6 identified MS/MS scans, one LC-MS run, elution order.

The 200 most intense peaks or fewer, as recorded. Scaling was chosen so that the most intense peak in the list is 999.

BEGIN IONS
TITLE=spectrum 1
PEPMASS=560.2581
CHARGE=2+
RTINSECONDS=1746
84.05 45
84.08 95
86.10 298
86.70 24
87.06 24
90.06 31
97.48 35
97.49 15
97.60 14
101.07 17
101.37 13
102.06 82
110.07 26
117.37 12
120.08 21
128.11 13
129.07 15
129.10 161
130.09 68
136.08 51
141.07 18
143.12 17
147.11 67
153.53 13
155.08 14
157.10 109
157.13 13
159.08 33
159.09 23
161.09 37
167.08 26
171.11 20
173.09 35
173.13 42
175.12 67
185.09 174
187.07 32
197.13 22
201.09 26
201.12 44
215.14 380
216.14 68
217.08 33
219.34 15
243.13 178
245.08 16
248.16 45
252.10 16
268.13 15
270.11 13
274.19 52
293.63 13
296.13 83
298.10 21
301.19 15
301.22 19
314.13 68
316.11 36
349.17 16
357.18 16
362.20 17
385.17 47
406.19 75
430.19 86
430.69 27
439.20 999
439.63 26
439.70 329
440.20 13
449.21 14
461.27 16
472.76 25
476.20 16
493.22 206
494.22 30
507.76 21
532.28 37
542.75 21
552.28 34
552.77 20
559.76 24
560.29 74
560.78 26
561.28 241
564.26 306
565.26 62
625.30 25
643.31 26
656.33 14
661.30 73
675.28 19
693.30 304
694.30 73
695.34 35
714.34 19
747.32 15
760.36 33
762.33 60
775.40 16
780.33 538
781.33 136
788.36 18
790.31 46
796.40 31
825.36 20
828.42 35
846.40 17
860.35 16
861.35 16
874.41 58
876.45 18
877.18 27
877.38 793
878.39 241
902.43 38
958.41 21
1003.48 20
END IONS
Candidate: LEPSEASGC(+71.04)R
Reliability: 0.90
Alternative assignments: none found
Matched peaks: 439.20 y8++, 877.38 y8, 780.33 y7, 215.14 a2, 439.70 y8++ iso1, 564.26 y5, 693.30 y6, 86.10 imm. L/I, 878.39 y8 iso1, 493.22 y4, 243.13 b2, 185.09 internal PS, 781.33 y7 iso1, 157.10 internal PS-CO, 430.19 y8-H2O++, 296.13 internal EPS-H2O, 102.06 imm. E, 406.19 y3, 694.30 y6 iso1, 216.14 a2 iso1, 314.13 internal EPS, 175.12 y1, 565.26 y5 iso1, 762.33 y7-H2O, 385.17 internal PSEA, 84.05 imm. E-H2O, 173.09 internal EA-CO, 159.08 internal AS, 217.08 internal SE, 494.22 y4 iso1, 430.69 y8-H2O++ iso1, 201.09 internal EA, 167.08 internal PS-H2O, 714.34 b7, 675.28 y6-H2O, 141.07 internal AS-H2O, 349.17 y2, 861.35 y8-NH3 iso1, 860.35 y8-NH3, 440.20 y8++ iso2

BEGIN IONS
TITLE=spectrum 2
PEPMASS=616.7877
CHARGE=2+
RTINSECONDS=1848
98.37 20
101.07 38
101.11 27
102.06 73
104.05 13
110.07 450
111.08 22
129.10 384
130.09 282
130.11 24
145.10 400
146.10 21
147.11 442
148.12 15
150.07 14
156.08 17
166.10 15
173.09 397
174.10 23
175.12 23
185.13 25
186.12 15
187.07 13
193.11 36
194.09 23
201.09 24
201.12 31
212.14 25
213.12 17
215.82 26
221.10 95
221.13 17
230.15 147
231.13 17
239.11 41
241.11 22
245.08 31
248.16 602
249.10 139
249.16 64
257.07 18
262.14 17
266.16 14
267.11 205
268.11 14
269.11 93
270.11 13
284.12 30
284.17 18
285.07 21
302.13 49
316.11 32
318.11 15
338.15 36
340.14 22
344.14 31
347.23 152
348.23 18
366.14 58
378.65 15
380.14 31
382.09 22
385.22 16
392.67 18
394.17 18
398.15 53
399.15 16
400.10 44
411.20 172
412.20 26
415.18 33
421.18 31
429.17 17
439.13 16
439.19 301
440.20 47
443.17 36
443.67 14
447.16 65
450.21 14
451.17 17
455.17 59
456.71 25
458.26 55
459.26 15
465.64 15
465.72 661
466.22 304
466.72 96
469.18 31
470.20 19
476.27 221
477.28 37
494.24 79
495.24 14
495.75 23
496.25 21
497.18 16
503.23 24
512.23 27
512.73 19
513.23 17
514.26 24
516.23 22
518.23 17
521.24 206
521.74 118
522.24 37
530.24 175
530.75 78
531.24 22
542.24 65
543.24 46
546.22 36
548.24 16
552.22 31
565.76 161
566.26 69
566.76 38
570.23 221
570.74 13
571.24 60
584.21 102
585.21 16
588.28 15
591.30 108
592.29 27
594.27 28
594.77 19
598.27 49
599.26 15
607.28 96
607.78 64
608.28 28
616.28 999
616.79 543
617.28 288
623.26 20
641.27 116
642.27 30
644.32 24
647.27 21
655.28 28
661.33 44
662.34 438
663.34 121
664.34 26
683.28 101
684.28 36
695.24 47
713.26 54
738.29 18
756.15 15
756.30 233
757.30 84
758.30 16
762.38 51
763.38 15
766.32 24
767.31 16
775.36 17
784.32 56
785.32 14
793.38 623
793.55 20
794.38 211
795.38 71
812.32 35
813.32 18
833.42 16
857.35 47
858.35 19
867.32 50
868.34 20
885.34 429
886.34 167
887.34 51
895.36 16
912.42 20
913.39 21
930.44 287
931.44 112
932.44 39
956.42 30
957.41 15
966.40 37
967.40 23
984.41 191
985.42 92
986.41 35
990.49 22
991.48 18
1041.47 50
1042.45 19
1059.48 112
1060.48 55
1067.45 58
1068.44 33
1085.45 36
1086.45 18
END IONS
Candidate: TAEHMADEVTK selected as M+1
Reliability: 0.99
Alternative assignments: none found
Matched peaks: 616.28 precursor++, 465.72 y8++, 793.38 y7, 248.16 y2, 616.79 precursor++ iso1, 110.07 imm. H, 147.11 y1, 662.34 y6, 885.34 b8, 145.10 a2, 173.09 b2, 129.10 y1-H2O, 466.22 y8++ iso1, 439.19 b4, 617.28 precursor++ iso2, 930.44 y8, 130.09 y1-NH3, 756.30 b7, 476.27 y4, 570.23 b5, 794.38 y7 iso1, 521.24 y9-H2O++, 267.11 internal EH, 984.41 b9, 530.24 y9++, 411.20 a4, 886.34 b8 iso1, 565.76 y10++, 347.23 y3, 230.15 y2-H2O, 249.10 internal EH-H2O, 663.34 y6 iso1, 521.74 y9-H2O++ iso1, 641.27 b6, 931.44 y8 iso1, 1059.48 y9, 591.30 y5, 607.28 precursor-H2O++, 466.72 y8++ iso2, 269.11 internal HM, 985.42 b9 iso1, 757.30 b7 iso1, 530.75 y9++ iso1, 102.06 imm. E, 566.26 y10++ iso1, 447.16 internal MADE, 542.24 a5, 607.78 precursor-H2O++ iso1, 249.16 y2 iso1, 571.24 b5 iso1, 455.17 internal HMAD, 1067.45 b10-H2O, 458.26 y4-H2O, 1060.48 y9 iso1, 398.15 internal EHM, 887.34 b8 iso2, 867.32 b8-H2O, 1041.47 y9-H2O, 302.13 b3, 857.35 a8, 440.20 b4 iso1, 543.24 b10++, 239.11 internal EH-CO, 932.44 y8 iso2, 566.76 y10++ iso2, 522.24 y9-H2O++ iso2, 477.28 y4 iso1, 966.40 b9-H2O, 1085.45 b10, 443.17 b8++, 338.15 internal AEH, 415.18 internal ADEV, 316.11 internal ADE, 469.18 internal AEHM, 380.14 internal EHM-H2O, 552.22 b5-H2O, 344.14 internal DEV, 421.18 b4-H2O, 245.08 internal DE, 201.12 internal VT, 642.27 b6 iso1, 284.12 b3-H2O, 956.42 a9, 608.28 precursor-H2O++ iso2, 101.11 imm. K, 412.20 a4 iso1, 664.34 y6 iso2, 456.71 y8-H2O++, 644.32 y6-H2O, 201.09 internal AE, 130.11 y1-H2O iso1, 967.40 b9-H2O iso1, 174.10 b2 iso1, 340.14 internal HMA, 111.08 imm. H iso1, 241.11 internal HM-CO, 146.10 a2 iso1, 912.42 y8-H2O, 623.26 b6-H2O, 1042.45 y9-NH3, 858.35 a8 iso1, 348.23 y3 iso1, 738.29 b7-H2O, 1086.45 b10 iso1, 231.13 y2-NH3, 775.36 y7-H2O, 758.30 b7 iso2, 399.15 internal EHM iso1, 378.65 b7++, 148.12 y1 iso1, 318.11 internal MAD, 443.67 b8++ iso1, 268.11 internal EH iso1, 187.07 internal AD, 104.05 imm. M, 270.11 internal HM iso1

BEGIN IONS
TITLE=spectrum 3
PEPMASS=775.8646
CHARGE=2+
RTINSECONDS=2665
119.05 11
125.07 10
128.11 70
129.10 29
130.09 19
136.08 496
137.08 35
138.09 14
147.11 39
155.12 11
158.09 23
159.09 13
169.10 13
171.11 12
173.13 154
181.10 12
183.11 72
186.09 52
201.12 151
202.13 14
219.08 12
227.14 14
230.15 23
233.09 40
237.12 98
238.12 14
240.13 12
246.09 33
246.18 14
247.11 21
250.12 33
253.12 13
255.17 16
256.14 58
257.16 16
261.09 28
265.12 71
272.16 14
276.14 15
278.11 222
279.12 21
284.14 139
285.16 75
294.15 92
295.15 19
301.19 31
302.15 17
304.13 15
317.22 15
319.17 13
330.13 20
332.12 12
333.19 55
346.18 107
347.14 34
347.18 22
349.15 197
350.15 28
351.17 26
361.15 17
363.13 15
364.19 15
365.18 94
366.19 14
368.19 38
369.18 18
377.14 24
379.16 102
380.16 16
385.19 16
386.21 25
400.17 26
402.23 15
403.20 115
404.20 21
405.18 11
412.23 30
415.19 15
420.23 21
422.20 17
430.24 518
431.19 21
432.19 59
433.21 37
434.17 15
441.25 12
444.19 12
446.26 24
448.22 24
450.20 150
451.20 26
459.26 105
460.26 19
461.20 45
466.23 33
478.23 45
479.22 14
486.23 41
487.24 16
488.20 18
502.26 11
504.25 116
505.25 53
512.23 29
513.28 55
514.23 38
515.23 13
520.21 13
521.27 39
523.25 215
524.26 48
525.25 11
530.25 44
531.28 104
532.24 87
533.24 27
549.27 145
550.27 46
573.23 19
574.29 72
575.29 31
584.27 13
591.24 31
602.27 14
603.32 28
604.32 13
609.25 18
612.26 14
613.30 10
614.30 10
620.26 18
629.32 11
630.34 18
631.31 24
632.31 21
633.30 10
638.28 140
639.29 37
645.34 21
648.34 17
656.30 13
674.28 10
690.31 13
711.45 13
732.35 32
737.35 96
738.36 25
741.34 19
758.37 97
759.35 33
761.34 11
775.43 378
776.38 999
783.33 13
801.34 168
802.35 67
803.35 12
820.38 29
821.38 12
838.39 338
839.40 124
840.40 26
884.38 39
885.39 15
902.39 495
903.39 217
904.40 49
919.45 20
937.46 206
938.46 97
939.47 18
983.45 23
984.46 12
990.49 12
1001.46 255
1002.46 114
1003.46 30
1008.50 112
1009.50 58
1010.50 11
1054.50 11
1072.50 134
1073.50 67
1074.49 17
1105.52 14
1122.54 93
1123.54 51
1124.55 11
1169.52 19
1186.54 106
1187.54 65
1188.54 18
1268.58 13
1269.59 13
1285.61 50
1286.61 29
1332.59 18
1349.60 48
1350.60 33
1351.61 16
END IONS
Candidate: VTYNAVTYDGTAM(+15.99)K selected as M+1
Reliability: 0.99
Alternative assignments: none found
Matched peaks: 136.08 imm. Y, 902.39 y8, 838.39 y8-CH4SO, 1001.46 y9, 278.11 internal YN, 903.39 y8 iso1, 523.25 y5, 937.46 y9-CH4SO, 349.15 internal YNA, 801.34 y7, 173.13 a2, 201.12 b2, 450.20 internal TYNA, 549.27 b5, 638.28 y6, 1072.50 y10, 839.40 y8-CH4SO iso1, 1002.46 y9 iso1, 1008.50 y10-CH4SO, 346.18 b3-H2O, 1186.54 y11, 379.16 internal TYN, 237.12 internal TY-CO, 938.46 y9-CH4SO iso1, 737.35 y7-CH4SO, 365.18 y3, 1122.54 y11-CH4SO, 294.15 y2, 532.24 b5-NH3, 285.16 internal NAV, 183.11 b2-H2O, 574.29 y6-CH4SO, 265.12 internal TY, 1073.50 y10 iso1, 802.35 y7 iso1, 1187.54 y11 iso1, 1009.50 y10-CH4SO iso1, 186.09 internal NA, 1123.54 y11-CH4SO iso1, 1285.61 y12-CH4SO, 904.40 y8 iso2, 1349.60 y12, 524.26 y5 iso1, 550.27 b5 iso1, 478.23 b4, 461.20 b4-NH3, 521.27 a5, 147.11 y1, 884.38 y8-H2O, 639.29 y6 iso1, 137.08 imm. Y iso1, 250.12 internal YN-CO, 466.23 y4, 1350.60 y12 iso1, 732.35 b7-NH3, 301.19 y3-CH4SO, 575.29 y6-CH4SO iso1, 1003.46 y9 iso2, 1286.61 y12-CH4SO iso1, 129.10 y1-H2O, 350.15 internal YNA iso1, 533.24 b5-NH3 iso1, 451.20 internal TYNA iso1, 840.40 y8-CH4SO iso2, 386.21 internal NAVT, 448.22 y4-H2O, 631.31 b6-NH3, 983.45 y9-H2O, 230.15 y2-CH4SO, 158.09 internal NA-CO, 347.18 b3-H2O iso1, 279.12 internal YN iso1, 247.11 internal TY-H2O, 1169.52 y11-NH3, 130.09 y1-NH3, 939.47 y9-CH4SO iso2, 1188.54 y11 iso2, 1332.59 y12-NH3, 361.15 internal TYN-H2O, 276.14 y2-H2O, 885.39 y8-H2O iso1, 402.23 y4-CH4SO, 364.19 b3, 366.19 y3 iso1, 202.13 b2 iso1, 272.16 internal AVT, 783.33 y7-H2O, 219.08 internal AM(+15.99), 171.11 internal AV, 803.35 y7 iso2, 984.46 y9-H2O iso1, 1010.50 y10-CH4SO iso2, 1124.55 y11-CH4SO iso2, 1054.50 y10-H2O

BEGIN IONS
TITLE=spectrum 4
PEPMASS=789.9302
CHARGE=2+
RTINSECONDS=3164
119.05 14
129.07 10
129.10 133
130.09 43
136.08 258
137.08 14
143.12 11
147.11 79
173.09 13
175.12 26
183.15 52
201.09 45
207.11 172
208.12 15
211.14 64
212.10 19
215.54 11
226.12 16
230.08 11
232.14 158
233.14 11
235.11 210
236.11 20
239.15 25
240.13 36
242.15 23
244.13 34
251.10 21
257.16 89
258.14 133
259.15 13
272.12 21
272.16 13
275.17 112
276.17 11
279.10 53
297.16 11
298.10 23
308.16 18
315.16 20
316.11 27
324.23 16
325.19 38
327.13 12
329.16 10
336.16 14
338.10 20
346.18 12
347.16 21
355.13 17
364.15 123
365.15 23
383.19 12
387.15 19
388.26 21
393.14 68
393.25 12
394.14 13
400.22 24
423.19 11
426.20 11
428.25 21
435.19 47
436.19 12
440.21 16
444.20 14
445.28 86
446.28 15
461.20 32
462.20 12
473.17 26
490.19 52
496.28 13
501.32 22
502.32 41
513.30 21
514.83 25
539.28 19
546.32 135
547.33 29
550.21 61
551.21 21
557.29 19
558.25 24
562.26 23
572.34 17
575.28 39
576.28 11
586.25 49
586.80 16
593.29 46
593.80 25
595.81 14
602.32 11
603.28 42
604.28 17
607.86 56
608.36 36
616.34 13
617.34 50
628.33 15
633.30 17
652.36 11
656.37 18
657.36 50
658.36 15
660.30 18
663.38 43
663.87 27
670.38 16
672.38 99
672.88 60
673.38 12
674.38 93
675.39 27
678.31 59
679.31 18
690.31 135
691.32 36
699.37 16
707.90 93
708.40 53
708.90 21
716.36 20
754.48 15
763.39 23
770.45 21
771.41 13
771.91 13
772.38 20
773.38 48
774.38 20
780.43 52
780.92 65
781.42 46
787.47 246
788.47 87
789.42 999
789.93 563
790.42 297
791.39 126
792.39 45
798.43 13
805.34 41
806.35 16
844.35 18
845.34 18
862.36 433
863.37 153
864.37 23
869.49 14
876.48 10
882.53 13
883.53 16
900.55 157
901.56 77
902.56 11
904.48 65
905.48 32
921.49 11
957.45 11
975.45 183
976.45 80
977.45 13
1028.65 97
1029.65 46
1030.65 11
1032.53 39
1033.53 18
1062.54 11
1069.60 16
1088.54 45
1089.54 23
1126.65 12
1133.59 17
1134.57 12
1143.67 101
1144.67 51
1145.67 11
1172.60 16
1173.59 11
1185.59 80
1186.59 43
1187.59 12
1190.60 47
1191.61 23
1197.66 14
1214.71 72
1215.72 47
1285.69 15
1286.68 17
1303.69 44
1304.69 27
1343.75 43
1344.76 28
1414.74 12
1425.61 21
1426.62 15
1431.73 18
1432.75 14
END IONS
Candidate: YAEADKILQTGIQK selected as M+1
Reliability: 0.99
Alternative assignments: none found
Matched peaks: 136.08 imm. Y, 787.47 y7, 235.11 b2, 207.11 a2, 900.55 y8, 546.32 y5, 258.14 y2-NH3, 129.10 y1-H2O, 364.15 b3, 275.17 y2, 1143.67 y10, 672.38 y12++, 1028.65 y9, 674.38 y6, 707.90 y13++, 257.16 y2-H2O, 788.47 y7 iso1, 445.28 y4, 147.11 y1, 901.56 y8 iso1, 1214.71 y11, 780.92 precursor-NH3++, 904.48 b8, 550.21 b5, 672.88 y12++ iso1, 678.31 b6, 607.86 y11++, 708.40 y13++ iso1, 780.43 precursor-H2O++, 1144.67 y10 iso1, 657.36 y6-NH3, 773.38 b7-H2O, 435.19 b4, 1190.60 b11, 1215.72 y11 iso1, 781.42 precursor-NH3++ iso1, 1029.65 y9 iso1, 201.09 internal AE, 1303.69 b12, 130.09 y1-NH3, 1343.75 y12, 663.38 y12-H2O++, 1032.53 b9, 608.36 y11++ iso1, 244.13 internal DK, 905.48 b8 iso1, 547.33 y5 iso1, 1344.76 y12 iso1, 675.39 y6 iso1, 1304.69 b12 iso1, 316.11 internal EAD, 663.87 y12-H2O++ iso1, 514.83 y9++, 400.22 internal LQTG, 242.15 internal LQ, 1191.61 b11 iso1, 298.10 internal EAD-H2O, 272.12 internal AEA, 428.25 y4-NH3, 388.26 y3, 708.90 y13++ iso2, 551.21 b5 iso1, 315.16 internal ADK, 236.11 b2 iso1, 387.15 internal AEAD, 1033.53 b9 iso1, 1431.73 b13, 679.31 b6 iso1, 660.30 b6-H2O, 656.37 y6-H2O, 1133.59 b10, 572.34 y10++, 1172.60 b11-H2O, 883.53 y8-NH3, 586.80 b11-H2O++, 208.12 a2 iso1, 658.36 y6-NH3 iso1, 446.28 y4 iso1, 1432.75 b13 iso1, 137.08 imm. Y iso1, 595.81 b11++, 336.16 a3, 259.15 y2-NH3 iso1, 272.16 internal TGI, 173.09 internal AE-CO, 882.53 y8-H2O, 1126.65 y10-NH3, 673.38 y12++ iso2, 436.19 b4 iso1, 902.56 y8 iso2, 1145.67 y10 iso2, 1030.65 y9 iso2, 276.17 y2 iso1, 876.48 a8

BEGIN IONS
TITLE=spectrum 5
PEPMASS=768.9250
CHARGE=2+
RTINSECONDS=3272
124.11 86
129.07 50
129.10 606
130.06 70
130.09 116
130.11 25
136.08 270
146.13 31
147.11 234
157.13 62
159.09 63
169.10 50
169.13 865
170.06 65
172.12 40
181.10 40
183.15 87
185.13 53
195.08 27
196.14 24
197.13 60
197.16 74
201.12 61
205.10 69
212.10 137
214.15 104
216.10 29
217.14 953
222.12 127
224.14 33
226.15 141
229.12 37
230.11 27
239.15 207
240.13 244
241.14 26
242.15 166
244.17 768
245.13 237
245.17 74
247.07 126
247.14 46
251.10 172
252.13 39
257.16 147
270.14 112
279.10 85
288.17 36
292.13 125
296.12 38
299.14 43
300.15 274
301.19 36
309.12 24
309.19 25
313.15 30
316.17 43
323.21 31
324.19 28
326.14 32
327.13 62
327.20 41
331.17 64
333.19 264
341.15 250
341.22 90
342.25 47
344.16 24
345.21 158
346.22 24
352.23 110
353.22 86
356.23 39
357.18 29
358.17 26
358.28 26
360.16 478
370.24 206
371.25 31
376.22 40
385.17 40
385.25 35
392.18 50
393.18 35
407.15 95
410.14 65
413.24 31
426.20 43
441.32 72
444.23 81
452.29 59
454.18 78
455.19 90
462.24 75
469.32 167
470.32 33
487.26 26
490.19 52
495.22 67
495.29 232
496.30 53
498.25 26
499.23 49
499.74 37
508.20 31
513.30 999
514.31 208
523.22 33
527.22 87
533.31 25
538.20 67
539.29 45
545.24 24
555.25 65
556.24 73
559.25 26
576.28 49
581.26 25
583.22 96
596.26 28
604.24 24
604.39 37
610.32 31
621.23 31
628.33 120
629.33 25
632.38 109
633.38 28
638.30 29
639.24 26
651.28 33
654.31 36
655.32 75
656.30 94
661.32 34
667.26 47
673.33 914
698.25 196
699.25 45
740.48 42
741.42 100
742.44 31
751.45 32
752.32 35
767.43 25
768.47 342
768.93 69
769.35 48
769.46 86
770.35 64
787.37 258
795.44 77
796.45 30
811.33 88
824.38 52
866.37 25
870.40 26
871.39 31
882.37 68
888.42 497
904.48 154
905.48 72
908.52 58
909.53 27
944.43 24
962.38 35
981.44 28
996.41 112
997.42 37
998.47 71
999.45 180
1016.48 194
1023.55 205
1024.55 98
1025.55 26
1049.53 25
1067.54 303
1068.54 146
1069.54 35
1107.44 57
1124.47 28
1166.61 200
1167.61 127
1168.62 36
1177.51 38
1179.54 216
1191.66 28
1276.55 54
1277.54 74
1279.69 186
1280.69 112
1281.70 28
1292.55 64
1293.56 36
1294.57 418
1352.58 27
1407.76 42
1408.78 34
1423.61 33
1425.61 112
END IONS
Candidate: KQIVYYIDPATPK selected as M+1
Reliability: 0.99
Alternative assignments: none found
Matched peaks: 513.30 y5, 244.17 y2, 129.10 y1-H2O, 1067.54 y9, 136.08 imm. Y, 240.13 b2-NH3, 147.11 y1, 495.29 y5-H2O, 514.31 y5 iso1, 239.15 b2-H2O, 370.24 b3, 1023.55 b8, 1166.61 y10, 1279.69 y11, 469.32 b4, 345.21 y3, 904.48 y8, 257.16 b2, 1068.54 y9 iso1, 226.15 y2-H2O, 1167.61 y10 iso1, 628.33 y6, 130.09 y1-NH3, 270.14 internal PAT, 1280.69 y11 iso1, 352.23 b3-H2O, 632.38 b5, 741.42 y7, 1024.55 b8 iso1, 341.22 internal QIV, 353.22 b3-NH3, 444.23 y8-NH3++, 795.44 b6, 245.17 y2 iso1, 905.48 y8 iso1, 441.32 a4, 555.25 internal YYID, 452.29 b4-NH3, 908.52 b7, 496.30 y5-H2O iso1, 392.18 internal YID, 342.25 a3, 539.29 internal IVYY, 426.20 internal VYY, 1407.76 y12, 327.20 y3-H2O, 385.17 internal DPAT, 376.22 internal IVY, 252.13 internal PAT-H2O, 1168.62 y10 iso2, 1069.54 y9 iso2, 470.32 b4 iso1, 610.32 y6-H2O, 371.25 b3 iso1, 796.45 b6 iso1, 1281.70 y11 iso2, 633.38 b5 iso1, 909.53 b7 iso1, 241.14 b2-NH3 iso1, 1025.55 b8 iso2, 629.33 y6 iso1, 1049.53 y9-H2O, 130.11 y1-H2O iso1, 346.22 y3 iso1

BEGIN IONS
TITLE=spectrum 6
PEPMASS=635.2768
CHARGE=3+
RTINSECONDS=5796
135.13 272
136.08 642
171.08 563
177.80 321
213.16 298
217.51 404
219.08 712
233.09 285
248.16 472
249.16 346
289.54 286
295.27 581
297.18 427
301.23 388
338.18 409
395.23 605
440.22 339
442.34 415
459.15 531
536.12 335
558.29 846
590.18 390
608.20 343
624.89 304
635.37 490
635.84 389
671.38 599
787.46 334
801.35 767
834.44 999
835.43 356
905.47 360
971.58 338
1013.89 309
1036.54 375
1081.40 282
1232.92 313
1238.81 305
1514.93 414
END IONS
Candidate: DMETMMQMAYLYFTK selected as M+1
Reliability: 0.99
Alternative assignments: none found
Matched peaks: 834.44 y6, 558.29 y4, 219.08 a2, 136.08 imm. Y, 395.23 y3, 671.38 y5, 459.15 b4-H2O, 248.16 y2, 590.18 b5-H2O, 1036.54 y8, 905.47 y7, 835.43 y6 iso1, 608.20 b5, 233.09 internal TM

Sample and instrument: The sample comes from Segatella baroniae B14. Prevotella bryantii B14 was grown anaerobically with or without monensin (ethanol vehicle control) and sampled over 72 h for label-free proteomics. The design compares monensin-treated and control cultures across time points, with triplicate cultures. Cleaved with trypsin. MS/MS on Q Exactive HF, fragmentation by HCD.